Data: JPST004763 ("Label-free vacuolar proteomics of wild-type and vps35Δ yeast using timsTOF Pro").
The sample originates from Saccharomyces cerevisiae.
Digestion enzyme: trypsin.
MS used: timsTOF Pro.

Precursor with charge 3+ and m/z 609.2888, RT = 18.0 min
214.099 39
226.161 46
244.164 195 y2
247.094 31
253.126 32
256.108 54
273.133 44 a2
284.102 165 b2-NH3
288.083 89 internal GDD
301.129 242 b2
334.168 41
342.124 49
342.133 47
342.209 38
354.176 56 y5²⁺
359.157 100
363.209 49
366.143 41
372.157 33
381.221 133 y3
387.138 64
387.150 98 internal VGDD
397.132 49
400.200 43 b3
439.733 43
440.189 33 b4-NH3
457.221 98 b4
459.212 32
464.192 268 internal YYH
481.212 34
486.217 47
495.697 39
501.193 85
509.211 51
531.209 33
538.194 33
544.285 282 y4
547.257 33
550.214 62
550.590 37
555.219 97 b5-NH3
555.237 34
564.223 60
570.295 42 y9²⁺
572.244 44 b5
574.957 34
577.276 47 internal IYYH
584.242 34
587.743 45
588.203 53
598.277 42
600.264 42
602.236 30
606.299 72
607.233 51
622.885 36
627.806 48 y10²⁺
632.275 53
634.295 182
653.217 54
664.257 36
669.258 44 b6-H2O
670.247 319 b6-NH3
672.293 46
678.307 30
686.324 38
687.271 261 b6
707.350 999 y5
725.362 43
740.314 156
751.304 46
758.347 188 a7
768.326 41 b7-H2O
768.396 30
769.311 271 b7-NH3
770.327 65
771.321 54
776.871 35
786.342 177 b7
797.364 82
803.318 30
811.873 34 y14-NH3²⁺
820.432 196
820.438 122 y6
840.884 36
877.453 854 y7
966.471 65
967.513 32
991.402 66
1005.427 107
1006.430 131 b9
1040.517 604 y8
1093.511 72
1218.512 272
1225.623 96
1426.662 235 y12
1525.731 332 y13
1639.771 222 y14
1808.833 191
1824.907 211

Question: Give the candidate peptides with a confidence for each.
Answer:
1) WNVGDDVYGIYYHPK (high, 99%)

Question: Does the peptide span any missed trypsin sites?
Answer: The peptide contains none.